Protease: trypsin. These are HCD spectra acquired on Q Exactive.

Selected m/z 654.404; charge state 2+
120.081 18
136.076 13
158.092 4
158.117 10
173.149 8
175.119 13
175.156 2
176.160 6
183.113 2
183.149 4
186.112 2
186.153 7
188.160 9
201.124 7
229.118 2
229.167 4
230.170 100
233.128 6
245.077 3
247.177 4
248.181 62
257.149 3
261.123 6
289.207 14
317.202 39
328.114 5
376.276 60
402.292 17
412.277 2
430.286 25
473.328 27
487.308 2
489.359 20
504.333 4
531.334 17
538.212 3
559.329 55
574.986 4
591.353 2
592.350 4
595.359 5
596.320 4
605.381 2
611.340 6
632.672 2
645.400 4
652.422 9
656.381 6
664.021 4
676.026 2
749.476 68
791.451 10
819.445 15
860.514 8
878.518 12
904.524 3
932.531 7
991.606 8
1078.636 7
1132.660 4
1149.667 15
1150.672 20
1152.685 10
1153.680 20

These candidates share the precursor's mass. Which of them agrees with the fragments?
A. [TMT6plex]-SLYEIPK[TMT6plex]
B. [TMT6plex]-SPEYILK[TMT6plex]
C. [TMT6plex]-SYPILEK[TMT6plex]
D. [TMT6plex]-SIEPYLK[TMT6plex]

D, sequence [TMT6plex]-SIEPYLK[TMT6plex].

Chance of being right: 0.99
Fragment matches: {"136.076": "imm Y", "230.170": "cleaved tag", "233.128": "int. PY-CO", "261.123": "int. PY", "289.207": "a1", "317.202": "b1", "376.276": "y1", "402.292": "a2", "412.277": "b2-H2O", "430.286": "b2", "489.359": "y2", "531.334": "a3", "559.329": "b3", "645.400": "precursor-H2O^2", "652.422": "y3", "656.381": "b4", "749.476": "y4", "791.451": "a5", "819.445": "b5", "860.514": "y5-H2O", "878.518": "y5", "932.531": "b6", "991.606": "y6"}